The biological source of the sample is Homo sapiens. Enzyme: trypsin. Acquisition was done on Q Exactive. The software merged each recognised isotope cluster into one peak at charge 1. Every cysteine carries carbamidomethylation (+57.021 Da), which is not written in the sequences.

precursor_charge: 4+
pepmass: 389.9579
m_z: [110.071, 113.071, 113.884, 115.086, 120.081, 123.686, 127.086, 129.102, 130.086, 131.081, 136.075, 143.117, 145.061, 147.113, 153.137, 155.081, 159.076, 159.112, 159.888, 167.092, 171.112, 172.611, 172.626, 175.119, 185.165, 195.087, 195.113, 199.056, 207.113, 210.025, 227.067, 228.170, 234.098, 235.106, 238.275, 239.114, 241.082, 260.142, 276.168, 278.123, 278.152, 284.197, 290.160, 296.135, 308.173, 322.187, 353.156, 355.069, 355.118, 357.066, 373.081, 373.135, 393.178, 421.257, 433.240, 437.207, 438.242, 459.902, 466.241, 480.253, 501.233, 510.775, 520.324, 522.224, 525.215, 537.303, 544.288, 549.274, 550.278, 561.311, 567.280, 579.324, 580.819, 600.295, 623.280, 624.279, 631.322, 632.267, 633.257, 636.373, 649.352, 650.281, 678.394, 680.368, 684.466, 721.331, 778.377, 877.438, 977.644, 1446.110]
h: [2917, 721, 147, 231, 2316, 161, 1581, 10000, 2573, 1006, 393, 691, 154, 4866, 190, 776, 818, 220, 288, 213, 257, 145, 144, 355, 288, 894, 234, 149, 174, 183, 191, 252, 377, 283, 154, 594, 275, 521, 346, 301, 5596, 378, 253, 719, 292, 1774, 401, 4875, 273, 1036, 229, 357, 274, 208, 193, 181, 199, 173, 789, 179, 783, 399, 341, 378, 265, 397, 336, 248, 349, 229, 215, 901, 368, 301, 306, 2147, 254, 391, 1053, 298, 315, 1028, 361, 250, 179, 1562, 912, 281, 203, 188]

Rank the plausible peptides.
1. TGTHGLLVKQEDMK (0.99)

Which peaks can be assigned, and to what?
imm. H at 110.071; y1-H2O at 129.102; y1-NH3 at 130.086; a2 at 131.081; y1 at 147.113; b2 at 159.076; y2-H2O at 260.142; internal GTH-H2O at 278.123; y2 at 278.152; internal GLL at 284.197; internal GTH at 296.135; internal HGL at 308.173; internal GTHG at 353.156; internal QED at 373.135; y3 at 393.178; internal HGLL at 421.257; y11+++ at 433.240; y4 at 522.224; b6-H2O at 549.274; b6 at 567.280; y10++ at 580.819; b12-H2O++ at 631.322; y5-H2O at 632.267; y5-NH3 at 633.257; y11++ at 649.352; y5 at 650.281; b7 at 680.368; y6 at 778.377; y7 at 877.438